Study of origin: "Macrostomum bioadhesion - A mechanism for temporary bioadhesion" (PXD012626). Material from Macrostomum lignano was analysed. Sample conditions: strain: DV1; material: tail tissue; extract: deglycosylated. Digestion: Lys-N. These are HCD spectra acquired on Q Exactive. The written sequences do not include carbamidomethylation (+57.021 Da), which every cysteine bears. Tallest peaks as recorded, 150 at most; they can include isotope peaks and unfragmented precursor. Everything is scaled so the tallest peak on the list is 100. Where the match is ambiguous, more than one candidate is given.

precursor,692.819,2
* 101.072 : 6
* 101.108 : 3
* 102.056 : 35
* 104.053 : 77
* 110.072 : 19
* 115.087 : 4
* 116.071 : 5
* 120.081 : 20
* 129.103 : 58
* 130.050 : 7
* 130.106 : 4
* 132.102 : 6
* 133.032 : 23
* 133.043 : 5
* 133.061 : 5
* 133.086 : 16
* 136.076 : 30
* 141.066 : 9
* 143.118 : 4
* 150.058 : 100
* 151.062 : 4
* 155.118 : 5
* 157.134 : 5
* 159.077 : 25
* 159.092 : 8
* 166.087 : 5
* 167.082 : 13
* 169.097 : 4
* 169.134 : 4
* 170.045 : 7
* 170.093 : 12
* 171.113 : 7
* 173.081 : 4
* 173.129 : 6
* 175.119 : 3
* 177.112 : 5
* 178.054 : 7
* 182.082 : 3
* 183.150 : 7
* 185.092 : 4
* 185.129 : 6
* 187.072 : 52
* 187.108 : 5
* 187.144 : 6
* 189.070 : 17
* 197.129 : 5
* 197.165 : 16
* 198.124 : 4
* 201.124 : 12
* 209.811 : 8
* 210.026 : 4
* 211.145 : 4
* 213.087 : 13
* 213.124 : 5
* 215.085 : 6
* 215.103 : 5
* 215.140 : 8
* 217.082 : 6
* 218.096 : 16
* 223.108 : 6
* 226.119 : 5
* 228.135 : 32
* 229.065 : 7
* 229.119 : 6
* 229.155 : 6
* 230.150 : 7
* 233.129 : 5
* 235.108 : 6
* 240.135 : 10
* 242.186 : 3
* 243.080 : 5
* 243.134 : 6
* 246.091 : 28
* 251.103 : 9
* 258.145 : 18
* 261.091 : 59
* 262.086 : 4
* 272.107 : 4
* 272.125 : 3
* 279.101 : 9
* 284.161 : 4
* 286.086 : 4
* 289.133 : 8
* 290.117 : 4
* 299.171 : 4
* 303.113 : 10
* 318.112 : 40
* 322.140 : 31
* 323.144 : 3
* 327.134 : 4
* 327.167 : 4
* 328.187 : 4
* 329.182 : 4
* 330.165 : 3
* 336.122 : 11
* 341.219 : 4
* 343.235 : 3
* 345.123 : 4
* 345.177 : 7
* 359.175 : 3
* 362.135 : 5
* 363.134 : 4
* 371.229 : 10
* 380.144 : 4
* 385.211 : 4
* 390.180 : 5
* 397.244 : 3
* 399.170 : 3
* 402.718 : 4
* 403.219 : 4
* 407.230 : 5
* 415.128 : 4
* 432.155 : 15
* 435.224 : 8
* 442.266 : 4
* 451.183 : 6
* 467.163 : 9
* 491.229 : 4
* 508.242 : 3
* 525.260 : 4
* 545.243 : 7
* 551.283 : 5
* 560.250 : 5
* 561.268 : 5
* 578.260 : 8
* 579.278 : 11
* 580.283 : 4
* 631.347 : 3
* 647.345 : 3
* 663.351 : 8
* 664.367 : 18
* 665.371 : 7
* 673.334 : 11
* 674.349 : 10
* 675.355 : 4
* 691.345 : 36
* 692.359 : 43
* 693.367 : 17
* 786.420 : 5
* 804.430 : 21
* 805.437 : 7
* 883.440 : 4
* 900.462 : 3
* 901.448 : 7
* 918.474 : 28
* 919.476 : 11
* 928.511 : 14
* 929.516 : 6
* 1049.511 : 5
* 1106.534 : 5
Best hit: KCTTSILNMGEM
Confidence: high, 99%
Modified residues: only the fixed ones | Molecular formula: C55H97N15O20S3 | Calculated monoisotopic mass: 1383.6196 Da | Share of listed intensity explained: 34% | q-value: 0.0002 | Precursor neutral mass: 1383.623 Da
Assignments:
150.058,y1+
104.053,immonium M
261.091,y2-H2O+
318.112,y3-H2O+
102.056,immonium E
918.474,b8+
804.430,b7+
432.155,NMGE internal
673.334,b6-H2O+
336.122,y3+
919.476,b8+ isotope
303.113,NMG internal
467.163,y4+
279.101,y2+
578.260,b5+
289.133,b2+
805.437,b7+ isotope
901.448,b8-NH3+
133.043,immonium C(cam)
786.420,b7-H2O+
560.250,b5-H2O+
1106.534,b10+
1049.511,b9+
390.180,b3+
272.107,b2-NH3+
402.718,b7++
403.219,TTSI internal
525.260,b9++
491.229,b4+
341.219,ILN internal
345.123,CTT-H2O internal
363.134,CTT internal
151.062,y1+ isotope
900.462,b8-H2O+
359.175,LNM internal
101.108,a1+